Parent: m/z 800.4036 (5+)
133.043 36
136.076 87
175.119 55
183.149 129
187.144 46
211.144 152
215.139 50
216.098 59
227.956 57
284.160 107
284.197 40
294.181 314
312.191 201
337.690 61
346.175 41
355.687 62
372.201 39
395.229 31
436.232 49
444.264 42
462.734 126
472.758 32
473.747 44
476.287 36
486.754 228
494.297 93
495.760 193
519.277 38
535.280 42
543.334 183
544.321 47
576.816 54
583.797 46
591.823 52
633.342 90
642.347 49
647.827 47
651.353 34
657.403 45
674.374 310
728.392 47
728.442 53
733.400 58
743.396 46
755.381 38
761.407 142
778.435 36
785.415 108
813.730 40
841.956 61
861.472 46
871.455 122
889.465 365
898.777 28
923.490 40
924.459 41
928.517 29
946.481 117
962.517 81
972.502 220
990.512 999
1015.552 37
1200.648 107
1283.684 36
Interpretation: (tmt)-LHDDVDLEQIAAESHGHVGADLASLC(cam)SEAALQQIR - probable, 90%
Formula: C166[13C]4H274N49[15N]O59S; Theoretical neutral mass: 3996.9802 Da; Backbone bonds with an ion: 12 of 34; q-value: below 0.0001
Matched peaks: y1 (175.119); y4 (544.321); y5 (657.403); y6 (728.442); y8 (928.517); y9 (1015.552); b4^2 (355.687); b6 (924.459); b6^2 (462.734); b7^2 (519.277); b8^2 (583.797); b9^2 (647.827); b21^3 (813.730); immonium C(cam) (133.043)

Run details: The biological material was derived from Drosophila melanogaster. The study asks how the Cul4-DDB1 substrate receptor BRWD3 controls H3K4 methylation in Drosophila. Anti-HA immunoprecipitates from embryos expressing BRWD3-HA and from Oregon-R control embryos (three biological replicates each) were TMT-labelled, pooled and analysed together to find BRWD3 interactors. Sample conditions: material: embryos; time: 18-24 h after egg laying; extract: anti-HA immunoprecipitation; mixed conditions: BRWD3-HA IP and Oregon-R control IP, 3 replicates each. The proteins had been digested by trypsin. Fragment spectra were generated by HCD and measured on Orbitrap Fusion.